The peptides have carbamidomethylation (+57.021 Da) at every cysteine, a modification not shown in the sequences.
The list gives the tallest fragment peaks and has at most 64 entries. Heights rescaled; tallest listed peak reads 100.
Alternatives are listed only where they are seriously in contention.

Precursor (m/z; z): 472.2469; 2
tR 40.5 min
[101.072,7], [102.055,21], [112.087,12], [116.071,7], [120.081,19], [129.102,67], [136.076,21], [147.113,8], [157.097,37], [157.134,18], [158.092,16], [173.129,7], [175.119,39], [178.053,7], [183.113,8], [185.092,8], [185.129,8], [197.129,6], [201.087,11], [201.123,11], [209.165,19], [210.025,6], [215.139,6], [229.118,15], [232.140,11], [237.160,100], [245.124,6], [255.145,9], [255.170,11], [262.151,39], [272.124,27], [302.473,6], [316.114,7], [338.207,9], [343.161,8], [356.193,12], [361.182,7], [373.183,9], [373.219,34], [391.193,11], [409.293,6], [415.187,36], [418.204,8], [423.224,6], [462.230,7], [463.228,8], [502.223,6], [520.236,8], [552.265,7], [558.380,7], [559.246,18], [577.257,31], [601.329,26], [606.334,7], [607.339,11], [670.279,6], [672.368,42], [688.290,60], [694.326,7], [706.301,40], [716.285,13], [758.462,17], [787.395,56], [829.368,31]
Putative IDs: {"(carb)-LDAEVPTR": 0.90}
Precursor error: +2.3 ppm | Intensity explained: 35% | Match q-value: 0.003 | Species: Homo sapiens | Stretches of unproven order: E4-V5, P6-T7
Fragment annotation:
y1: 175.119
y3: 373.219
y5: 601.329
y6: 672.368
y7: 787.395
b1: 157.097
b2: 272.124
b3: 343.161
y1-NH3: 158.092
y3-NH3: 356.193
a1: 129.102
internal DAE: 316.114
imm E: 102.055
imm R-NH3: 112.087

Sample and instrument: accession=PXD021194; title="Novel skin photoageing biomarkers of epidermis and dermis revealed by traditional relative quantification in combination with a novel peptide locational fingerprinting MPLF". Sample origin: Homo sapiens. Sample details: material: skin epidermis. Protein cleavage by trypsin. Note that the data were acquired on Q Exactive with HCD fragmentation.